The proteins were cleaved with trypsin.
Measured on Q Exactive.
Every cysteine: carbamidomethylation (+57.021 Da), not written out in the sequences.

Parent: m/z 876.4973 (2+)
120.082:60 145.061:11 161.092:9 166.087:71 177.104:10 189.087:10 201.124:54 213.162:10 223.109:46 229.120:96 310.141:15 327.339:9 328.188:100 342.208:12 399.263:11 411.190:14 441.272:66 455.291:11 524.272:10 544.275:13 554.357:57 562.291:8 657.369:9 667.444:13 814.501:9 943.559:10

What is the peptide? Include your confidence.
DLVLLLFETALLTSGF (0.99)

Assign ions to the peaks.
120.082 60 F immonium
145.061 11 int SG
161.092 9 int TS-CO
166.087 71 y1
177.104 10 unknown
189.087 10 int TS
201.124 54 a2
213.162 10 int LV
223.109 46 y2
229.120 96 b2
310.141 15 y3
327.339 9 unknown
328.188 100 b3
342.208 12 unknown
399.263 11 int TALL
411.190 14 y4
441.272 66 b4
455.291 11 unknown
524.272 10 y5
544.275 13 unknown
554.357 57 b5
562.291 8 unknown
657.369 9 unknown
667.444 13 b6
814.501 9 b7
943.559 10 b8

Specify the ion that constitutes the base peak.
m/z 328.188 is labelled b3, which refers to the first 3 residues (DLV), charge 1+.